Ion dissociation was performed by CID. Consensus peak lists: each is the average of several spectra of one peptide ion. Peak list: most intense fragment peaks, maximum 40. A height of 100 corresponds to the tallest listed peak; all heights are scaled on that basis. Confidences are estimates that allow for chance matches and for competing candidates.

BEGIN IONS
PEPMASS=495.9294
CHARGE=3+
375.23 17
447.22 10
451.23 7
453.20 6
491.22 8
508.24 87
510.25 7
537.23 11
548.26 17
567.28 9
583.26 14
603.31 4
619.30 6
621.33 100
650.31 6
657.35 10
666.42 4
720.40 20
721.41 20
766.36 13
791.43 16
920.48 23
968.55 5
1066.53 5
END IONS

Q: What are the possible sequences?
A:
  LAAFYEAVLGFER, 0.99

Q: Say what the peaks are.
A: 451.23 -> y3+; 508.24 -> y4+; 621.33 -> y5+; 720.40 -> y6+; 791.43 -> y7+; 920.48 -> y8+; 766.36 -> b7+; 491.22 -> y4-NH3+; 603.31 -> y5-H2O+; 1066.53 -> y9-NH3+; 447.22 -> internal LGFE; 453.20 -> internal AAFY

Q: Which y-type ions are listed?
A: y3, y4, y5, y6, y7 and y8.

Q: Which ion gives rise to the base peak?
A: mz=621.33; ion=y5+; description=the last 5 residues (LGFER), charge 1+

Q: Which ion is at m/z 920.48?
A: The annotation at m/z 920.48 is y8+, which stands for the last 8 residues (EAVLGFER), charge 1+.